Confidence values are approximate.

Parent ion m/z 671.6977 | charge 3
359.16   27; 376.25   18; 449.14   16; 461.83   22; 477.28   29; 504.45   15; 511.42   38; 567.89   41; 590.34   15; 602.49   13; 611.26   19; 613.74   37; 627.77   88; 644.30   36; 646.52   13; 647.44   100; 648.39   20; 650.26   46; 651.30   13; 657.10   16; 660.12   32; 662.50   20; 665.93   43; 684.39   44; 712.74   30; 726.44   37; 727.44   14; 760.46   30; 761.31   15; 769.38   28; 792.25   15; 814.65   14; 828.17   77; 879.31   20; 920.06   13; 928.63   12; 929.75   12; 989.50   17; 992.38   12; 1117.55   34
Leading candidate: [TMT6plex]-VHFLPVVISDNGM[Oxidation]PSR
Estimated confidence: 0.99
Not ruled out: none found
Mods: a TMT 6/10/11-plex tag on the N-terminus and oxidation on M13 | Chemical formula: C87[13C]4H146N23[15N]O25S | Calculated monoisotopic mass: 2012.0716 Da | Mass error: -0.2 ppm | Explained intensity: 38% | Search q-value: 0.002 | Protein match: Cadherin-5 (CDH5, P33151) | Position in protein: 550-565 | Observed mass: 2012.071 Da
Assignments: 359.16: y3+; 792.25: y7+; 879.31: y8+; 992.38: y9+; 644.30: y12++; 726.44: b4+; 461.83: b6++; 511.42: b7++; 567.89: b8++; 611.26: b9++; 828.17: b13++; 920.06: b15++; 602.49: b9-H2O++; 665.93: prec-H2O+++; 727.44: b4+ M+1

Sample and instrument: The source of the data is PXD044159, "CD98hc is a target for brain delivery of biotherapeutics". The sample comes from Homo sapiens. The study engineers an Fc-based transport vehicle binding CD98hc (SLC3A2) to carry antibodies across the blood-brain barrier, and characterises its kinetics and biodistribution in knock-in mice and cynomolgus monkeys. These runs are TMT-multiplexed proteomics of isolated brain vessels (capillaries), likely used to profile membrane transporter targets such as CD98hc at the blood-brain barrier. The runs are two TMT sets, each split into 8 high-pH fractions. Proteins were digested with trypsin. MS2 spectra: CID, acquired on Orbitrap Fusion. Fragment masses are of low resolution, good to about 0.5 m/z.